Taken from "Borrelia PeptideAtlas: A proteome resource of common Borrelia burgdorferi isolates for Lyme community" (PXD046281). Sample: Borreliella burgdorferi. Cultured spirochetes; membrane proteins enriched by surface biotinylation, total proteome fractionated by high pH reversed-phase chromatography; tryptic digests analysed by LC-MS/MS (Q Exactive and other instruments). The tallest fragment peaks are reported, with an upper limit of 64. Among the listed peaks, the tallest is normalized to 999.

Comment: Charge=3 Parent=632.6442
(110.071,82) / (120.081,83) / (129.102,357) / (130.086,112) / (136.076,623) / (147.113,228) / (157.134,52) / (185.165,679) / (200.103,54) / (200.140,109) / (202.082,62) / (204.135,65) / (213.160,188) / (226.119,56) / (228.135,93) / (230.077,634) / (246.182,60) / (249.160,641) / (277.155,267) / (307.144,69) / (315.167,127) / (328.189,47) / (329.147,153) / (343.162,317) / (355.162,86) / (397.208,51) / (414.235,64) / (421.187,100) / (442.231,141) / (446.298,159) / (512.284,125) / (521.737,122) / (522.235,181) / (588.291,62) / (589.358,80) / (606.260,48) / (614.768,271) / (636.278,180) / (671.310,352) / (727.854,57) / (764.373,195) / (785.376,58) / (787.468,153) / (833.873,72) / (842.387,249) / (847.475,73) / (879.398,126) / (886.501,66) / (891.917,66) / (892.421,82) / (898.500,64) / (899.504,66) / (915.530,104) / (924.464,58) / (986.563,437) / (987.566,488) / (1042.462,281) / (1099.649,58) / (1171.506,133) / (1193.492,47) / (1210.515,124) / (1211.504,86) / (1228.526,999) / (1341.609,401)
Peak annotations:
y1-H2O 129.102
y1-NH3 130.086
immonium Y 136.076
y1 147.113
a2 185.165
internal NI-CO 200.140
internal DN-CO 202.082
b2 213.160
internal NI 228.135
internal DN 230.077
y2 307.144
b3 328.189
internal VDN 329.147
internal DNI 343.162
a4 414.235
y4 421.187
b4 442.231
y9++ 521.737
y5 522.235
y11-NH3++ 606.260
y11++ 614.768
y6 636.278
y12++ 671.310
y13++ 727.854
y7 764.373
y15-NH3++ 833.873
y15++ 842.387
y8 879.398
y16++ 891.917
y16++ M+1 892.421
y9 1042.462
y10 1171.506
y11-H2O 1210.515
y11-NH3 1211.504
y11 1228.526
y12 1341.609
Suggested sequence: IVDNIIGEYDKNTGGC[Carbamidomethyl]K [0.99]
Mods: carbamidomethylation on C16
Formula: C80H130N22O29S
Share of listed intensity explained: 68%
Backbone bonds with an ion: 15 of 16
Observed mass: 1894.911 Da
Stretches of unproven order: none